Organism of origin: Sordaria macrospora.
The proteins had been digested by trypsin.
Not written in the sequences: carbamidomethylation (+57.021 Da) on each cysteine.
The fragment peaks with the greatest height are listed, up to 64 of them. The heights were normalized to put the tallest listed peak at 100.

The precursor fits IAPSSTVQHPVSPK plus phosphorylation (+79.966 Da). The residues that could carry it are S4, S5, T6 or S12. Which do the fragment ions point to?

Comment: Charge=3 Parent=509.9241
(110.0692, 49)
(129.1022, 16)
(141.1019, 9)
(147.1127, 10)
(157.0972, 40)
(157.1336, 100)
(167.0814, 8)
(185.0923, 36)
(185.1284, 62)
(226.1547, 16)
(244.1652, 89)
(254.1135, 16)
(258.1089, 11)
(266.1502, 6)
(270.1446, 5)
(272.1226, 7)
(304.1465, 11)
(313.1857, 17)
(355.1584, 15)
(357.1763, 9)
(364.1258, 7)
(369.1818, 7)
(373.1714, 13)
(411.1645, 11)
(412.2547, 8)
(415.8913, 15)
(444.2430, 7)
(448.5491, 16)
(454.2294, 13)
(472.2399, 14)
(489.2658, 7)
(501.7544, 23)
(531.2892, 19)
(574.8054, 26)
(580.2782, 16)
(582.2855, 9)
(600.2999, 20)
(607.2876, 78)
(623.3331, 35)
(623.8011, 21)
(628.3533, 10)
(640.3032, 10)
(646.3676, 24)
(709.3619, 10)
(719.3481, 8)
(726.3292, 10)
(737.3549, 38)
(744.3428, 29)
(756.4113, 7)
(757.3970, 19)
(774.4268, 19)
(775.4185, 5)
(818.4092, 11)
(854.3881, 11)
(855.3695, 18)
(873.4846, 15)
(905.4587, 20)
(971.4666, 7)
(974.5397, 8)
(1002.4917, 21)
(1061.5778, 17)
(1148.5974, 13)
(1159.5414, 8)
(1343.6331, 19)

The modified residue is S12: IAPSSTVQHPVS[Phospho]PK. What is seen for y5²⁺ at 304.1465, y5 at 607.2876 and y6 at 744.3428 fits S12 and does not fit T6. When tested against y5²⁺ at 304.1465, y5 at 607.2876 and y6 at 744.3428, the placement at S12 holds and the placement at S5 does not. Take y10²⁺ at 580.2782, y5 at 607.2876 and y6 at 744.3428: this evidence fits S12 and not S4.

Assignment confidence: 99%
Peak annotations: 147.11: y1 | 244.17: y2 | 411.16: y3 | 607.29: y5 | 304.15: y5²⁺ | 744.34: y6 | 971.47: y8 | 1159.54: y10 | 580.28: y10²⁺ | 1343.63: y12 | 448.55: y12³⁺ | 185.13: b2 | 129.10: y1-H2O | 226.15: y2-H2O | 313.19: y3-H3PO4 | 157.10: y3-H3PO4²⁺ | 412.25: y4-H3PO4 | 646.37: y6-H3PO4 | 726.33: y6-H2O | 774.43: y7-H3PO4 | 854.39: y7-H2O | 855.37: y7-NH3 | 873.48: y8-H3PO4 | 974.54: y9-H3PO4 | 1061.58: y10-H3PO4 | 531.29: y10-H3PO4²⁺ | 1148.60: y11-H3PO4 | 574.81: y11-H3PO4²⁺ | 623.33: y12-H3PO4²⁺ | 157.13: a2 | 167.08: internal PS-H2O | 185.09: internal PS | 254.11: internal PSS-H2O | 272.12: internal PSS | 364.13: internal PVS[Phospho] | 373.17: internal PSST | 472.24: internal PSSTV | 600.30: internal PSSTVQ | 110.07: Imm-H